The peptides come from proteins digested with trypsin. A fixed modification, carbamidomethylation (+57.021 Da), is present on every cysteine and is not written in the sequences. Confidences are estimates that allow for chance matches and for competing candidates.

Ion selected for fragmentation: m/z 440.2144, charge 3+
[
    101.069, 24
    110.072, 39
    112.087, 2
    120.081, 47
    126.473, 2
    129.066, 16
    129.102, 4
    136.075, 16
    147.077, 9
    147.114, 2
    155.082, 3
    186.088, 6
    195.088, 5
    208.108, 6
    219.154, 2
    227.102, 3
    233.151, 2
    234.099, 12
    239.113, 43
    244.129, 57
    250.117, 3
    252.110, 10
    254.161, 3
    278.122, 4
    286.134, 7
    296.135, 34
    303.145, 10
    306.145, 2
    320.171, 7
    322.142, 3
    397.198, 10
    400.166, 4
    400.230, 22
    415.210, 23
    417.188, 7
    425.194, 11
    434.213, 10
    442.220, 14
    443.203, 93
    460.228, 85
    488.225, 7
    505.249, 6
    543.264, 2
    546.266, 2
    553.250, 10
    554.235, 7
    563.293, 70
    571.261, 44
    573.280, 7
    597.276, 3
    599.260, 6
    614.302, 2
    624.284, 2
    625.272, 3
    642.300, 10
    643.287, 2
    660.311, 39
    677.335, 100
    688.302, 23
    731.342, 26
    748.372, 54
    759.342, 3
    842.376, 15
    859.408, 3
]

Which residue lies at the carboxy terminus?
Glutamine, symbol Q.

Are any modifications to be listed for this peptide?
None to report.

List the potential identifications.
1. HTGFQANYRPQ	0.99

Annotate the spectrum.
{"immonium H": 110.072, "immonium R-NH3": 112.087, "immonium F": 120.081, "y1-H2O": 129.066, "immonium Y": 136.075, "y1": 147.077, "AN internal": 186.088, "y2-NH3": 227.102, "b2": 239.113, "y2": 244.129, "RP internal": 254.161, "b3-H2O": 278.122, "b5 2+": 286.134, "b3": 296.135, "TGF internal": 306.145, "YR internal": 320.171, "y3": 400.230, "a4": 415.210, "b4-H2O": 425.194, "precursor-H2O 3+": 434.213, "b4": 443.203, "ANYR internal": 505.249, "a5": 543.264, "y4-NH3": 546.266, "b5-H2O": 553.250, "b5-NH3": 554.235, "y4": 563.293, "b5": 571.261, "a6": 614.302, "b6-H2O": 624.284, "b6-NH3": 625.272, "b6": 642.300, "y5-NH3": 660.311, "y5": 677.335, "y6-NH3": 731.342, "y6": 748.372, "y7-NH3": 859.408}

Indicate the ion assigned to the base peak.
m/z 677.335 = y5; the last 5 residues (NYRPQ), charge 1+.

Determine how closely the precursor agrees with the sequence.
The calculated value is m/z 440.2144, and the resulting error is 0.0 ppm.

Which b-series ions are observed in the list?
b2, b3, b4, b5 and b6.

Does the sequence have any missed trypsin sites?
The peptide contains none.